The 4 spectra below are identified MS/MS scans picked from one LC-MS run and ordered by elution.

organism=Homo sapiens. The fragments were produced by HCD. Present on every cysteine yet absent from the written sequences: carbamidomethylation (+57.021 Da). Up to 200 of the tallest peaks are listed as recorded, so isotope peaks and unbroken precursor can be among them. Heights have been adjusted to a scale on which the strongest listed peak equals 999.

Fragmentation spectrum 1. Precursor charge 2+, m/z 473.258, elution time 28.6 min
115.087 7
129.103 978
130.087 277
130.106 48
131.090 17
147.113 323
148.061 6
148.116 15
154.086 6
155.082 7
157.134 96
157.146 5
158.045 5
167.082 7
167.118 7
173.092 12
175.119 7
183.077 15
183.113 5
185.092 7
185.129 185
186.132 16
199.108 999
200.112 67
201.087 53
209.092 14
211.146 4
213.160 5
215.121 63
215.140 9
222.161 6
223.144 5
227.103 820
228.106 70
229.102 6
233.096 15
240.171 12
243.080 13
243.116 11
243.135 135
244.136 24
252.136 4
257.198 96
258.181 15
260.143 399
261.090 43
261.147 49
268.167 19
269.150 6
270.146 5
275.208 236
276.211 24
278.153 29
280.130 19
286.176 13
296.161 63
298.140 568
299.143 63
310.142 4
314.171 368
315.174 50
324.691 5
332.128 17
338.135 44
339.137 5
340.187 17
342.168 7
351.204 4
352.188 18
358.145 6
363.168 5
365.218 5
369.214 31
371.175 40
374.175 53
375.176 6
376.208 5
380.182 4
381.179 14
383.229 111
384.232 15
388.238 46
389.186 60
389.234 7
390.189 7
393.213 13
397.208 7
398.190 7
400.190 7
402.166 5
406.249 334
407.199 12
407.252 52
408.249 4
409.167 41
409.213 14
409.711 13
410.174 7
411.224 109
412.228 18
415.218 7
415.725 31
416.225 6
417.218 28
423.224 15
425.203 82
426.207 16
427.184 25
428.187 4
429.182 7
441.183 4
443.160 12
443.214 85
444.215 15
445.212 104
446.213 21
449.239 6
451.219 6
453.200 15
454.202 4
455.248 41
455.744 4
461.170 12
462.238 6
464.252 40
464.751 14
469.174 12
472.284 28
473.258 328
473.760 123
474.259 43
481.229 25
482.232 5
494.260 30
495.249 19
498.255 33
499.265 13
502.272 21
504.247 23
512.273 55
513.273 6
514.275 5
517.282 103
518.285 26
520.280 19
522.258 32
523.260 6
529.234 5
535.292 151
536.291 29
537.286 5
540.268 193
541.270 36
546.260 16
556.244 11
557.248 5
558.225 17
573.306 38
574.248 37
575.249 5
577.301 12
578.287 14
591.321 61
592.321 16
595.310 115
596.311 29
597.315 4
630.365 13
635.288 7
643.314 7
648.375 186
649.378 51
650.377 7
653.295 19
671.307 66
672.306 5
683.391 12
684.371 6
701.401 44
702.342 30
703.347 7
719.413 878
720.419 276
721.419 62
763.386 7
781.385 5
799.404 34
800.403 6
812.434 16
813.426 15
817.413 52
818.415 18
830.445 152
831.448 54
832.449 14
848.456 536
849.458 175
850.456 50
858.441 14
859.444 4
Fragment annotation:
- y1 +K, 147.11
- y2 +K, 275.21
- y3 +M, 406.25
- y4 +E, 535.29
- y5 +L, 648.38
- y5++, 324.69
- y6 +A, 719.41
- y7 +E, 848.46
- b2 +PE, 227.10
- b3 +A, 298.14
- b4 +L, 411.22
- b5 +E, 540.27
- b6 +M, 671.31
- b7 +K, 799.40
- y1-H2O, 129.10
- y1-NH3, 130.09
- y2-H2O, 257.20
- y2-NH3, 258.18
- y3-H2O, 388.24
- y4-H2O, 517.28
- y5-H2O, 630.37
- y6-H2O, 701.40
- y6-H2O++, 351.20
- y7-H2O, 830.45
- y7-H2O++, 415.73
- b2-H2O, 209.09
- b3-H2O, 280.13
- b4-H2O, 393.21
- b5-H2O, 522.26
- b6-H2O, 653.30
- b7-H2O, 781.39
- a2, 199.11
- a3, 270.15
- a4, 383.23
- a5, 512.27
- a6, 643.31
- p-H2O++, 464.25
- p++, 473.26
- internal-AL-CO, 157.13
- internal-EA-CO, 173.09
- internal-EA-H2O, 183.08
- internal-AL, 185.13
- internal-EA, 201.09
- internal-LE-CO, 215.14
- internal-EM-CO, 233.10
- internal-EM-H2O, 243.08
- internal-LE, 243.14
- internal-MK, 260.14
- internal-EM, 261.09
- internal-EAL-H2O, 296.16
- internal-EAL, 314.17
- internal-EMK-H2O, 371.18
- internal-LEM, 374.18
- internal-EMK, 389.19
- internal-EALE, 443.21
- internal-ALEM, 445.21
- internal-LEMK, 502.27
- y1-H2O M+1, 130.11
- y1-NH3 M+1, 131.09
- y1 M+1, 148.12
- internal-AL M+1, 186.13
- a2 M+1, 200.11
- b2 M+1, 228.11
- internal-LE M+1, 244.14
- internal-MK M+1, 261.15
- y2 M+1, 276.21
- b3 M+1, 299.14
- internal-EAL M+1, 315.17
- internal-LEM M+1, 375.18
- a4 M+1, 384.23
- internal-EMK M+1, 390.19
- y3 M+1, 407.25
- b4 M+1, 412.23
- y7-H2O++ M+1, 416.23
- internal-EALE M+1, 444.22
- internal-ALEM M+1, 446.21
- p-H2O++ M+1, 464.75
- p++ M+1, 473.76
- p++ M+2, 474.26
- a5 M+1, 513.27
- y4-H2O M+1, 518.29
- b5-H2O M+1, 523.26
- y4 M+1, 536.29
- b5 M+1, 541.27
- y5 M+1, 649.38
- y5 M+2, 650.38
- b6 M+1, 672.31
- y6 M+1, 720.42
- y6 M+2, 721.42
- b7 M+1, 800.40
- y7-H2O M+1, 831.45
- y7-H2O M+2, 832.45
- y7 M+1, 849.46
- y7 M+2, 850.46
Possible sequences:
1. PEALEMKK (prob. 99%)
Formula: C41H72N10O13S; Theoretical neutral mass: 944.5001 Da; Bond coverage: 7 of 7; Protein: Gamma-aminobutyric acid receptor subunit alpha-3 (GABRA3, P34903)

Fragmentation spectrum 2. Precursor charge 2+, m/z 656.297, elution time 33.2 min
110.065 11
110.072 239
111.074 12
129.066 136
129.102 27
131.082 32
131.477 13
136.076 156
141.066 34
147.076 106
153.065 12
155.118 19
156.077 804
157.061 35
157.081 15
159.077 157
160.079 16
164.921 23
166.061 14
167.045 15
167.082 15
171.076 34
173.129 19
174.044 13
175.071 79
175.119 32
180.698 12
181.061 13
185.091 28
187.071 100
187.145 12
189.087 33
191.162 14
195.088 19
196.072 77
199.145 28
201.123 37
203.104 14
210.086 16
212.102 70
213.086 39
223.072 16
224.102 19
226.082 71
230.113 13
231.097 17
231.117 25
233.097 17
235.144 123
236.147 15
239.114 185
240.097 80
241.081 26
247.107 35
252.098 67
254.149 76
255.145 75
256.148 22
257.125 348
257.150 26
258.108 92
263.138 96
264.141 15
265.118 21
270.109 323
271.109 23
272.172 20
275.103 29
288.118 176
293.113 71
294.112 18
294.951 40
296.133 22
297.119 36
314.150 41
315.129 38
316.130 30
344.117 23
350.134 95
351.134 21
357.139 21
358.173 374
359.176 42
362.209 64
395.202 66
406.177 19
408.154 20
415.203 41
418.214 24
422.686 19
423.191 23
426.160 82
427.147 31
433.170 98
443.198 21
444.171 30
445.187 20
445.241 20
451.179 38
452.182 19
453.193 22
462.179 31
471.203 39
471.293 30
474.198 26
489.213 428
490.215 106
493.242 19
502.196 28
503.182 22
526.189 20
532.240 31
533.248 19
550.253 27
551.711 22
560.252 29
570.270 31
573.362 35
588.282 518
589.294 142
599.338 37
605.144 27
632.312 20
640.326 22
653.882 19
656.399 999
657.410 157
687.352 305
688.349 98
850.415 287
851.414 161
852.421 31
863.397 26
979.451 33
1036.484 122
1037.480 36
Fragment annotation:
- y1 +H, 156.08
- y2 +T, 257.13
- y3 +T, 358.17
- y4 +M, 489.21
- y5 +V, 588.28
- y6 +V, 687.35
- y7 +Y, 850.42
- y8 +E, 979.45
- y9 +G, 1036.48
- b2 +SS, 175.07
- b5 +TGE, 462.18
- y2-H2O, 239.11
- y4-H2O, 471.20
- y5-H2O, 570.27
- b2-H2O, 157.06
- b3-H2O, 258.11
- b4-H2O, 315.13
- b5-H2O, 444.17
- a2, 147.08
- internal-TG-CO, 131.08
- internal-TG-H2O, 141.07
- internal-TG, 159.08
- internal-ST-H2O, 171.08
- internal-TT-H2O, 185.09
- internal-GE, 187.07
- internal-ST, 189.09
- internal-VV, 199.15
- internal-TT, 203.10
- internal-VM, 231.12
- internal-MT, 233.10
- internal-YV-CO, 235.14
- internal-YV, 263.14
- internal-EY-CO, 265.12
- internal-TGE-H2O, 270.11
- internal-EY-H2O, 275.10
- internal-TGE, 288.12
- internal-EY, 293.11
- internal-GEY, 350.13
- internal-YVV, 362.21
- internal-TGEY, 451.18
- immonium H, 110.07
- immonium Y, 136.08
- immonium H M+1, 111.07
- y1 M+1, 157.08
- internal-TG M+1, 160.08
- internal-YV-CO M+1, 236.15
- internal-YV M+1, 264.14
- internal-TGE-H2O M+1, 271.11
- internal-GEY M+1, 351.13
- y3 M+1, 359.18
- internal-TGEY M+1, 452.18
- y4 M+1, 490.22
- y6 M+1, 688.35
- y7 M+1, 851.41
- y7 M+2, 852.42
- y9 M+1, 1037.48
Possible sequences:
1. SSTGEYVVMTTH (prob. 99%)
Formula: C55H86N14O21S; Theoretical neutral mass: 1310.5813 Da; Bond coverage: 10 of 11

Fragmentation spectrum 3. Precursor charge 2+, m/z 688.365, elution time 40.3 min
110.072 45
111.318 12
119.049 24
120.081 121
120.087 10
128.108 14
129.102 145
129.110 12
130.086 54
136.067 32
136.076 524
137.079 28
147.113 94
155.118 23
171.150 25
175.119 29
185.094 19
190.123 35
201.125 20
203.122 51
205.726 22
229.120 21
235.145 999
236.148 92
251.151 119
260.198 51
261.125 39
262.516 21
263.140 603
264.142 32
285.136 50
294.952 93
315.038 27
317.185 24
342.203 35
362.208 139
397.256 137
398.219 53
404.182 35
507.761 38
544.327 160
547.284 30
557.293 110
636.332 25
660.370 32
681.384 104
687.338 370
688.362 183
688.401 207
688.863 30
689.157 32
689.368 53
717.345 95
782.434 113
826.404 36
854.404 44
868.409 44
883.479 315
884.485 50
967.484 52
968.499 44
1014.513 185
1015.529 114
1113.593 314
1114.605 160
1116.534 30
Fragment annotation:
- y1 +K, 147.11
- y2 +L, 260.20
- y3 +H, 397.26
- y4 +F, 544.33
- y5 +H, 681.38
- y6 +T, 782.43
- y7 +T, 883.48
- y8 +M, 1014.51
- y8++, 507.76
- y9 +V, 1113.59
- y9++, 557.29
- b2 +YV, 263.14
- b3 +V, 362.21
- b9, 1116.53
- y1-H2O, 129.10
- y1-NH3, 130.09
- a2, 235.15
- p++, 688.36
- internal-HL, 251.15
- internal-HF, 285.14
- internal-FHL, 398.22
- immonium H, 110.07
- immonium F, 120.08
- immonium Y, 136.08
- immonium Y M+1, 137.08
- a2 M+1, 236.15
- b2 M+1, 264.14
- p++ M+1, 688.86
- y7 M+1, 884.49
- y9 M+1, 1114.61
Possible sequences:
1. YVVMTTHFHLK (prob. 99%)
Formula: C65H98N16O15S; Theoretical neutral mass: 1374.7118 Da; Bond coverage: 9 of 10

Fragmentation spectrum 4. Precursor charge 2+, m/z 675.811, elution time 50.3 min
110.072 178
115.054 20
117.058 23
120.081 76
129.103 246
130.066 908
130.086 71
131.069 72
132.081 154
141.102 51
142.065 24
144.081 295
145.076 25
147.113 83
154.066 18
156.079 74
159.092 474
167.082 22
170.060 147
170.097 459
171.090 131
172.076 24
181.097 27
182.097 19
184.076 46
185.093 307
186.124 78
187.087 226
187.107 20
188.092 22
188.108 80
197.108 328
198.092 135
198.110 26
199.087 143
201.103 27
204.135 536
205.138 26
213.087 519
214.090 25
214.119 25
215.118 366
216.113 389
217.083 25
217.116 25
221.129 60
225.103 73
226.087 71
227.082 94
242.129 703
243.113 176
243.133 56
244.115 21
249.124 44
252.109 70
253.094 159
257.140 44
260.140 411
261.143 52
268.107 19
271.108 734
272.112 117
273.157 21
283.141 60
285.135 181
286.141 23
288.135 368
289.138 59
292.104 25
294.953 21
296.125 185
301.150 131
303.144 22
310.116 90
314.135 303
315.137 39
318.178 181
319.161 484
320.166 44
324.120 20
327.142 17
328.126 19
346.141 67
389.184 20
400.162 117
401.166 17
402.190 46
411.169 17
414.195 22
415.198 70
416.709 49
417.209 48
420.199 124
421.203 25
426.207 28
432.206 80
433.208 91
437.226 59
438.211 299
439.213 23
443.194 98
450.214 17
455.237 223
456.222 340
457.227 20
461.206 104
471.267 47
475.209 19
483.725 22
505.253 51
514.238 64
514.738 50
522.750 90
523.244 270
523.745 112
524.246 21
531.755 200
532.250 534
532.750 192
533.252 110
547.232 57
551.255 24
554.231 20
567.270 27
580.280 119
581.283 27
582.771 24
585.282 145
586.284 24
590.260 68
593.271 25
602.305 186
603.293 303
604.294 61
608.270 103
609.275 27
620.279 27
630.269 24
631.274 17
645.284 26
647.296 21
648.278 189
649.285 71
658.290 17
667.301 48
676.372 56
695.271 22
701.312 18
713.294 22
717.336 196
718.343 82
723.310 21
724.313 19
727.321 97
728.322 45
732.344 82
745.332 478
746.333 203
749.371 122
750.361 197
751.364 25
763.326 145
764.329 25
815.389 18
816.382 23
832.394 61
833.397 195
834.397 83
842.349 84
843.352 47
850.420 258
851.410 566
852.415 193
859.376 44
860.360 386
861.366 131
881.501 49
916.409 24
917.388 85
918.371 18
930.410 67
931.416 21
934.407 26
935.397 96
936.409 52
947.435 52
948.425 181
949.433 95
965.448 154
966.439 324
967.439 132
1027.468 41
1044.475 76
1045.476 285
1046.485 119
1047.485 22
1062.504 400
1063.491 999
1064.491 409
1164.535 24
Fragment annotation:
- y1 +K, 147.11
- y2 +G, 204.14
- y3 +N[Deamidated], 319.16
- y4 +H, 456.22
- y5 +F, 603.29
- y6 +F, 750.36
- y7 +T, 851.41
- y7++, 426.21
- y8 +D, 966.44
- y8++, 483.73
- y9 +P, 1063.49
- y9++, 532.25
- y10 +T, 1164.54
- y10++, 582.77
- b2 +WT, 288.14
- y1-H2O, 129.10
- y1-NH3, 130.09
- y2-H2O, 186.12
- y2-NH3, 187.11
- y3-H2O, 301.15
- y4-H2O, 438.21
- y7-H2O, 833.40
- y8-H2O, 948.43
- y8-NH3++, 475.21
- y9-H2O, 1045.48
- y9-H2O++, 523.24
- a2, 260.14
- p-NH3++, 667.30
- internal-TPD-H2O, 296.13
- internal-HN[Deamidated]G, 310.12
- internal-TPD, 314.14
- internal-FHN[Deamidated], 400.16
- internal-FFH, 432.21
- internal-PDTF, 461.21
- internal-TFFH, 533.25
- internal-FFHN[Deamidated], 547.23
- internal-PDTFF, 608.27
- internal-PDTFFH, 745.33
- immonium H, 110.07
- immonium F, 120.08
- immonium W, 159.09
- y2 M+1, 205.14
- a2 M+1, 261.14
- b2 M+1, 289.14
- internal-TPD M+1, 315.14
- y3 M+1, 320.17
- internal-FHN[Deamidated] M+1, 401.17
- y4-H2O M+1, 439.21
- y4 M+1, 457.23
- y9-H2O++ M+1, 523.75
- y9-H2O++ M+2, 524.25
- y9++ M+1, 532.75
- y5 M+1, 604.29
- internal-PDTFF M+1, 609.28
- internal-PDTFFH M+1, 746.33
- y6 M+1, 751.36
- y7-H2O M+1, 834.40
- y7 M+1, 852.42
- y8-H2O M+1, 949.43
- y8 M+1, 967.44
- y9-H2O M+1, 1046.49
- y9-H2O M+2, 1047.49
- y9 M+1, 1064.49
Possible sequences:
1. WTPDTFFHN[Deamidated]GK (prob. 99%)
Formula: C64H83N15O18; Theoretical neutral mass: 1349.6041 Da; Bond coverage: 10 of 10